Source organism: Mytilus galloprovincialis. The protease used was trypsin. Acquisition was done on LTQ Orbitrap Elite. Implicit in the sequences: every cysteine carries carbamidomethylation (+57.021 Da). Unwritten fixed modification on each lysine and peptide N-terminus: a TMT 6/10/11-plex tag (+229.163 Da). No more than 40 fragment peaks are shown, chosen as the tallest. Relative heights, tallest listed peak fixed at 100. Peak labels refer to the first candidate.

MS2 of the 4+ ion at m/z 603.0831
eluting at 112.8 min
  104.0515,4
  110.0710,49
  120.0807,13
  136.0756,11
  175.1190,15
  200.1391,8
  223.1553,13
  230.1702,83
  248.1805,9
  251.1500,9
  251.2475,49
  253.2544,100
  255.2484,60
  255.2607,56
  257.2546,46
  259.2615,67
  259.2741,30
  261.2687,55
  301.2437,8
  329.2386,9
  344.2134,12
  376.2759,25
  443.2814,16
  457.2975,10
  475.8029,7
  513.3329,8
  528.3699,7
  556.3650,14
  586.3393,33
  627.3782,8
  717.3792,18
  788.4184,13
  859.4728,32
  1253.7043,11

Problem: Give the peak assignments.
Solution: y(1)+ +K 376.2759, y(2)+ +H 513.3329, y(3)+ +N 627.3782, b(1)+ +N 344.2134, b(2)+ +I 457.2975, b(3)+ +E 586.3393, b(4)+ +M 717.3792, b(5)+ +A 788.4184, imm. M 104.0515, imm. H 110.0710, imm. Y 136.0756, intact tag 230.1702

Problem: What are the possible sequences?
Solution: NIEMATPLHIAAQYNHK, probability 0.99

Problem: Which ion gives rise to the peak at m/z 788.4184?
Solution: m/z 788.4184 is b(5)+: the first 5 residues (NIEMA), charge 1+.

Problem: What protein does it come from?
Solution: Ion transport domain-containing protein (MGAL_10B009015, A0A8B6GIP7), residues 445 to 461.

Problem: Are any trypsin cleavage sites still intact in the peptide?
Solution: No site was missed.